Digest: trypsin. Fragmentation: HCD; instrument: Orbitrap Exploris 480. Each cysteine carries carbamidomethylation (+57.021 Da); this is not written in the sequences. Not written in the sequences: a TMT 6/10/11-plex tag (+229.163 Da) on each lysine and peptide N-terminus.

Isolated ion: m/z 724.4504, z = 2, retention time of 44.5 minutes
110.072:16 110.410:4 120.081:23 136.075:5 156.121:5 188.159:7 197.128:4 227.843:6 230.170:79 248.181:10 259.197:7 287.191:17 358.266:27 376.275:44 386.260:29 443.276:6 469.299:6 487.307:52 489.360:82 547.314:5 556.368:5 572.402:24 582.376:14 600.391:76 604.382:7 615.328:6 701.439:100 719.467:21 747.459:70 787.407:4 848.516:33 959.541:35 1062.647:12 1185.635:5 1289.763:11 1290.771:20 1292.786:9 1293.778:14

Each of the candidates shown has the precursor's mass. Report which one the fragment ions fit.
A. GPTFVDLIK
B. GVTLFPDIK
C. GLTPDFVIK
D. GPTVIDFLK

Candidate B, GVTLFPDIK. Matched fragment ions of the b and y series: 4 for A, 11 for B, 4 for C and 4 for D.

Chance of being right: 0.99
Ion assignments: y1 +K at 376.28; y2 +I at 489.36; y3 +D at 604.38; y4 +P at 701.44; y7 +TLF at 1062.65; b1 +G at 287.19; b2 +V at 386.26; b3 +T at 487.31; b4 +L at 600.39; b5 +F at 747.46; b7 +PD at 959.54; b3-H2O at 469.30; b4-H2O at 582.38; a1 at 259.20; a2 at 358.27; a5 at 719.47; F immonium at 120.08; tag ion at 230.17